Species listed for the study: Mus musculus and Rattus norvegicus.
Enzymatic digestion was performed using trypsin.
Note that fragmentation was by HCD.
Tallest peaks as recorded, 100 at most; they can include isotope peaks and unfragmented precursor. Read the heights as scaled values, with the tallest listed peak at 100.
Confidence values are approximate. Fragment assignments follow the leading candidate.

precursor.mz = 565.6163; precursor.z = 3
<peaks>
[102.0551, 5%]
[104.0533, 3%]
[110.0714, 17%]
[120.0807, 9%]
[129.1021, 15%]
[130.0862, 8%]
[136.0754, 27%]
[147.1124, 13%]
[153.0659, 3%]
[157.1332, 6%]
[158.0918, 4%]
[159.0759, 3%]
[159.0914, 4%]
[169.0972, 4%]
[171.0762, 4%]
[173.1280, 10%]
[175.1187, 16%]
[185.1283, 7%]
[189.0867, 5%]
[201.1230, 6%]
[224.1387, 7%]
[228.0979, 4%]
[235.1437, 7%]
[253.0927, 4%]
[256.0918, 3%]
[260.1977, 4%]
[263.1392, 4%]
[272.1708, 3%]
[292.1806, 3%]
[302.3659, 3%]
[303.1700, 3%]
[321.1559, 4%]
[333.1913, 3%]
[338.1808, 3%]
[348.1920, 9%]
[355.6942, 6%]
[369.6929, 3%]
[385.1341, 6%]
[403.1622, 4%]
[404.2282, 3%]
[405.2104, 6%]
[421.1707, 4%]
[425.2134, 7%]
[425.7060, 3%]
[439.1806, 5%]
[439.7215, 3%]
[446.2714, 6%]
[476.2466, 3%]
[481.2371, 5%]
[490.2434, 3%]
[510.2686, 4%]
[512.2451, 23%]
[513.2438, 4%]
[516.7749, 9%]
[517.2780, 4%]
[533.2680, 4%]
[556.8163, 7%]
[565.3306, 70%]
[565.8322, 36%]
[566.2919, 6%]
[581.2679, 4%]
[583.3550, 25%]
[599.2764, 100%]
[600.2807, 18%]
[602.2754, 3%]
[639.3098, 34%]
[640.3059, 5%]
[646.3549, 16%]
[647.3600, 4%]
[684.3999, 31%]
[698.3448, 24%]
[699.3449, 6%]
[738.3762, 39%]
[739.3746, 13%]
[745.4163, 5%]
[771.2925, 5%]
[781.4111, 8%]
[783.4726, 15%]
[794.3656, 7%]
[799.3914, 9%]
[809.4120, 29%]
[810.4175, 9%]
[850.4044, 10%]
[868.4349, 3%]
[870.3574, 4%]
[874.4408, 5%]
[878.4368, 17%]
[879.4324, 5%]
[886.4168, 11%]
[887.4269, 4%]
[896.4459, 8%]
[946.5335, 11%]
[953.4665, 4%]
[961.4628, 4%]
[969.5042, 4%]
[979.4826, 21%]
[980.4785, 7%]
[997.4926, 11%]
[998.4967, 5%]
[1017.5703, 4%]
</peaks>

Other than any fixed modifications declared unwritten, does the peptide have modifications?
Yes. Mods: cyclisation to pyroglutamate on the N-terminus.

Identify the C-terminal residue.
That is arginine (R).

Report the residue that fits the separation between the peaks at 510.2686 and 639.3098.
With a residue mass of 129.0426, glutamate (E) matches the gap of 129.0412.

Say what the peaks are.
Imm-E	102.06
Imm-Y	136.08
y(1)-NH3	158.09
int AS	159.08
int ST-H2O	171.08
int TV-CO	173.13
y(1)	175.12
int ST	189.09
int TV	201.12
y(2)-NH3	321.16
y(2)	338.18
b(6) 2+	369.69
b(7) 2+	405.21
y(3)	425.21
b(8)-H2O 2+	439.72
b(9)-H2O 2+	490.24
b(4)	510.27
y(4)	512.25
y(4) iso1	513.24
y(5)-H2O	581.27
y(5)	599.28
y(5) iso1	600.28
b(5)	639.31
b(5) iso1	640.31
y(6)	698.34
y(6) iso1	699.34
b(6)	738.38
b(6) iso1	739.37
a(7)	781.41
y(7)	799.39
b(7)	809.41
b(7) iso1	810.42
b(8)-H2O	878.44
b(8)-H2O iso1	879.43
y(8)	886.42
y(8) iso1	887.43
b(8)	896.45
a(9)	969.50
b(9)-H2O	979.48
b(9)-H2O iso1	980.48
b(9)	997.49
b(9) iso1	998.50

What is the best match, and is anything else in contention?
(-17.03)-QIREEVASTVSSSYR
Confidence: 0.99
Next best: none

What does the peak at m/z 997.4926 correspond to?
Ion: b(9). m/z: 997.4926. Corresponds to the first 9 residues (QIREEVAST), charge 1+.

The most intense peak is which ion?
Peak m/z 599.2764 -> y(5): the last 5 residues (SSSYR), charge 1+.

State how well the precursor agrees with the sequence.
The calculated m/z comes out at 565.6163, for an error of 0.0 ppm.